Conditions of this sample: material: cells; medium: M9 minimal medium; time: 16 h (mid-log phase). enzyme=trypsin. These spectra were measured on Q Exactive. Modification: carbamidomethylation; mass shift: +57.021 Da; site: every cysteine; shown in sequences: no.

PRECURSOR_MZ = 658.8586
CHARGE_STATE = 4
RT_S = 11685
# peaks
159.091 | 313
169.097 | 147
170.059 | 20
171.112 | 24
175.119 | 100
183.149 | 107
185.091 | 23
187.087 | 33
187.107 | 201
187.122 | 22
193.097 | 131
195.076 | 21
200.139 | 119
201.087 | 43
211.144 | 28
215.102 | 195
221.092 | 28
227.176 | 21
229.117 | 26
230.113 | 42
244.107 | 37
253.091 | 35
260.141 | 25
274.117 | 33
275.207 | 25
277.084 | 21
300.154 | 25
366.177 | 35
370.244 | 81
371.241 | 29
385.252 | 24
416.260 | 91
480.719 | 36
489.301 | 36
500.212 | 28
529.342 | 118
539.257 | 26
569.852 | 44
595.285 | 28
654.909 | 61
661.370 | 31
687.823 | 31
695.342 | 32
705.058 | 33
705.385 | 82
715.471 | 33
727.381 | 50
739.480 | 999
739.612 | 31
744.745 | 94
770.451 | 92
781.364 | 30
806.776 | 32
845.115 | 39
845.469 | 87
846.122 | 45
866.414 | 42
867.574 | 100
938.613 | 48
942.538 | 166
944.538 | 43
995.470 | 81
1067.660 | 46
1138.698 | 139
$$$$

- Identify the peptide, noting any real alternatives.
  1. VDWTQLDHVTEAVAEAKPILAGIR (almost certain, 99%)

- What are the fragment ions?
  imm. W (159.091) | int. AV (171.112) | y(1) (175.119) | int. PI-CO (183.149) | a(2) (187.107) | int. AK (200.139) | int. EA (201.087) | int. PI (211.144) | b(2) (215.102) | int. IL (227.176) | int. LD (229.117) | int. TQ (230.113) | int. DH (253.091) | int. EAV (300.154) | int. LDH (366.177) | y(7)++ (370.244) | y(4) (416.260) | y(5) (529.342) | b(9)-NH3++ (539.257) | y(11)++ (569.852) | y(13)++ (654.909) | y(7) (739.480) | y(21)+++ (744.745) | y(22)+++ (806.776) | y(23)+++ (845.115) | y(8) (867.574) | y(9) (938.613) | b(8) (995.470) | y(10) (1067.660) | y(11) (1138.698)

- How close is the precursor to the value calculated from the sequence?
  Using the theoretical m/z of 658.8578, one obtains an error of +1.2 ppm.

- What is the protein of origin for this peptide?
  NADH-quinone oxidoreductase subunit G (nuoG, Q9I0J6), residues 661 to 684.